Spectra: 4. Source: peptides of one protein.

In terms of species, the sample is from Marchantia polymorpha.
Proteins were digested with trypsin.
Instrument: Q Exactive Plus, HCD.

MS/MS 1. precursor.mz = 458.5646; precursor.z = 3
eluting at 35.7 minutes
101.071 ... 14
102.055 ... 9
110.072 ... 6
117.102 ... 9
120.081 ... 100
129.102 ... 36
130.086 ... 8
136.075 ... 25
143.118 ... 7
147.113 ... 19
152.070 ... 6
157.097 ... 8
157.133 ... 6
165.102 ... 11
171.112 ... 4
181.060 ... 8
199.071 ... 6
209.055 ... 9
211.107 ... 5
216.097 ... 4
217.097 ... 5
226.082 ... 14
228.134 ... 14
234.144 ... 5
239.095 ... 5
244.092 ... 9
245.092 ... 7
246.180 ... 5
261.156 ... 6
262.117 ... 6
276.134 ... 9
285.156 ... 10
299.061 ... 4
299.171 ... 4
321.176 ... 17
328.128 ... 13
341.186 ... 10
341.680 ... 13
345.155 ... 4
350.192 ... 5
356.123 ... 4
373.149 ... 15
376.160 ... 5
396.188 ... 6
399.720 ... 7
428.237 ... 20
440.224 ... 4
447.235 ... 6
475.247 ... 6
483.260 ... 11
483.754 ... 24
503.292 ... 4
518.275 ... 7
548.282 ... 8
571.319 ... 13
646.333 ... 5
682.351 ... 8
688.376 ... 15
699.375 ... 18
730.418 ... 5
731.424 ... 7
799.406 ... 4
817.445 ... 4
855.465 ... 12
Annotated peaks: y1 (147.113) | y2 (234.144) | y3 (321.176) | y5 (571.319) | y6 (699.375) | y6(2+) (350.192) | y8 (855.465) | y8(2+) (428.237) | b2 (244.092) | y1-H2O (129.102) | y1-NH3 (130.086) | y4-H2O (440.224) | y6-NH3 (682.351) | y6-H2O(2+) (341.186) | y6-NH3(2+) (341.680) | y9-H2O(2+) (483.260) | y9-NH3(2+) (483.754) | b2-H2O (226.082) | b3-H2O (373.149) | a1 (102.055) | a2 (216.097) | int(GV) (157.097) | int(VQ) (228.134) | int(NF) (262.117) | int(FQ) (276.134) | int(QGV) (285.156) | imm(Q) (101.071) | imm(H) (110.072) | imm(F) (120.081)
Candidate: ENFQGVQIHSSK [confident]

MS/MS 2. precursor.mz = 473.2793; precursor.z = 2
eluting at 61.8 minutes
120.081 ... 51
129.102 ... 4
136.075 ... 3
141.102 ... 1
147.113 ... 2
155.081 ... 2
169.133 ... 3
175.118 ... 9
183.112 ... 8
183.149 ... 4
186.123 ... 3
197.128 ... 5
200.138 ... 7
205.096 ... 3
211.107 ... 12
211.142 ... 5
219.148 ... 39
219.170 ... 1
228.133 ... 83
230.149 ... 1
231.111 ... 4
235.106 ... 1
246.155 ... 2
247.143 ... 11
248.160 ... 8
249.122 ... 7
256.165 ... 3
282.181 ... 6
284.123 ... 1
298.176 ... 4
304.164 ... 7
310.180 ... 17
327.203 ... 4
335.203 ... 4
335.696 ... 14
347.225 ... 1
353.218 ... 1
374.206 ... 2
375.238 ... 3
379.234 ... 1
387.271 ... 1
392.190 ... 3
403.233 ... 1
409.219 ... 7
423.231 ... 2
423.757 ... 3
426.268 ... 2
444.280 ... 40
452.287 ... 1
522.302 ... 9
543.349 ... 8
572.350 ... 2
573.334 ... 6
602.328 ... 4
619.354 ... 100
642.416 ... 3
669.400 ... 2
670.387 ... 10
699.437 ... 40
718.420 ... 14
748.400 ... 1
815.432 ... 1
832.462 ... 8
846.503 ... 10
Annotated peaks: y1 (175.118) | y2 (246.155) | y3 (409.219) | y4 (522.302) | y5 (619.354) | y5(2+) (310.180) | y6 (718.420) | y7 (832.462) | b2 (228.133) | b3 (327.203) | y3-NH3 (392.190) | y5-NH3 (602.328) | y7-NH3 (815.432) | b2-NH3 (211.107) | a2 (200.138) | int(VP-CO) (169.133) | int(PI-CO) (183.149) | int(VP) (197.128) | int(PI) (211.142) | int(YA) (235.106) | int(PIY) (374.206) | imm(Y) (136.075)
Candidate: LNVPIYAR [confident]
Another precursor seems to contribute: VFGVVPVTK, charge 2, m/z 473.29; its peaks: y1 (147.113) | b2 (247.143) | y2 (248.160) | b3 (304.164) | y3 (347.225) | b4 (403.233) | y4 (444.280) | y5 (543.349) | y6 (642.416) | y7 (699.437) | y8 (846.503)

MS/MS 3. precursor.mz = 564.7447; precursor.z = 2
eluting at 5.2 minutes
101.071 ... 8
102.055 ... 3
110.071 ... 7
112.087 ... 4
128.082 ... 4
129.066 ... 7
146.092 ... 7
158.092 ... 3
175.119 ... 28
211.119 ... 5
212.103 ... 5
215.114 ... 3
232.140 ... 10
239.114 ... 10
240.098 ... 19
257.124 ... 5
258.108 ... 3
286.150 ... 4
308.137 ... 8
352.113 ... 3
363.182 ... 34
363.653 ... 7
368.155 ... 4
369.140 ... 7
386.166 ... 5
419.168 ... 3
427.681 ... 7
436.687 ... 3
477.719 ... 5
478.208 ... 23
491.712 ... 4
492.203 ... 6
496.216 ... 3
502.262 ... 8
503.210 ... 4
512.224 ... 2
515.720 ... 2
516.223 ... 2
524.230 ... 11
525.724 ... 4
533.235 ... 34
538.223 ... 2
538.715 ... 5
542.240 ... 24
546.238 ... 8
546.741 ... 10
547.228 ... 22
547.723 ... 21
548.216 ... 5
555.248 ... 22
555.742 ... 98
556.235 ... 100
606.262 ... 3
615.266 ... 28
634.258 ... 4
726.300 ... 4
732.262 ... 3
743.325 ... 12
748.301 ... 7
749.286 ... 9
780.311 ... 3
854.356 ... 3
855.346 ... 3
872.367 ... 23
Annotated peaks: y1 (175.119) | y2 (232.140) | y3 (363.182) | y4 (478.208) | y5 (615.266) | y5(2+) (308.137) | y6 (743.325) | y7 (872.367) | y7(2+) (436.687) | b2 (257.124) | b3 (386.166) | y1-NH3 (158.092) | y2-NH3 (215.114) | y6-NH3 (726.300) | y6-NH3(2+) (363.653) | y7-H2O (854.356) | y7-NH3 (855.346) | y7-H2O(2+) (427.681) | y8-H2O(2+) (491.712) | y8-NH3(2+) (492.203) | b2-H2O (239.114) | b2-NH3 (240.098) | b3-H2O (368.155) | b3-NH3 (369.140) | b4-H2O (496.216) | b5-NH3 (634.258) | b6-H2O (748.301) | b6-NH3 (749.286) | a1 (101.071) | precursor-H2O(2+) (555.742) | precursor-NH3(2+) (556.235) | int(QE) (258.108) | imm(E) (102.055) | imm(H) (110.071) | imm(R-NH3) (112.087)
Candidate: QQEQHDMGR [confident]

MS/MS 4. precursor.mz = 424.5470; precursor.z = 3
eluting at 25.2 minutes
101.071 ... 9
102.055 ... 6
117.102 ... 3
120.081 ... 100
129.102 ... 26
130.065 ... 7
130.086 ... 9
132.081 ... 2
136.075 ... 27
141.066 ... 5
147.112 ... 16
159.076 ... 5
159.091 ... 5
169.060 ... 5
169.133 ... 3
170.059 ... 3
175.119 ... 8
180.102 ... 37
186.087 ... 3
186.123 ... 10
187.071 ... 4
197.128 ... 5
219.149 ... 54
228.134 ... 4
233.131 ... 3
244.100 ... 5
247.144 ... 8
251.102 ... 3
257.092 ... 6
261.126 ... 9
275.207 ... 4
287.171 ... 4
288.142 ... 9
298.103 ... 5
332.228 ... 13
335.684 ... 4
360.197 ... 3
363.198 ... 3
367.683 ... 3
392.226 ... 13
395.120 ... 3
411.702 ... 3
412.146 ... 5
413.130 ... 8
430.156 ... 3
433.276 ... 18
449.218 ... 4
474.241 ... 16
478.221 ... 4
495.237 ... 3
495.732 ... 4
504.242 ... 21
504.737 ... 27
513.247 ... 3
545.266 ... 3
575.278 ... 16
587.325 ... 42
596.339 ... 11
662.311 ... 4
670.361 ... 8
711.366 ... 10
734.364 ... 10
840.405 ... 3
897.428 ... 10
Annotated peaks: y1 (147.112) | y2 (275.207) | y3 (332.228) | y4 (433.276) | y5 (596.339) | y6 (711.366) | y7 (840.405) | y8 (897.428) | y8(2+) (449.218) | y9(2+) (513.247) | b2 (247.144) | y1-H2O (129.102) | y1-NH3 (130.086) | y7-H2O(2+) (411.702) | y9-H2O(2+) (504.242) | y9-NH3(2+) (504.737) | a2 (219.149) | int(TG-H2O) (141.066) | int(TG) (159.076) | int(GE-H2O) (169.060) | int(QG) (186.087) | int(GK) (186.123) | int(GE) (187.071) | int(VQ) (228.134) | int(TGK) (287.171) | int(QGED) (430.156) | imm(Q) (101.071) | imm(E) (102.055) | imm(F) (120.081) | imm(Y) (136.075)
Candidate: FVQGEDYTGKK [confident]

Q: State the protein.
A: Flavin-containing monooxygenase (MARPO_0122s0026, A0A2R6W9R8).

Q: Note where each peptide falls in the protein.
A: QQEQHDMGR (156-164), ENFQGVQIHSSK (316-327), FVQGEDYTGKK (328-338), LNVPIYAR (417-424).

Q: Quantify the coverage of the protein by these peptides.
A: covered=40; length=622 residues; coverage=6%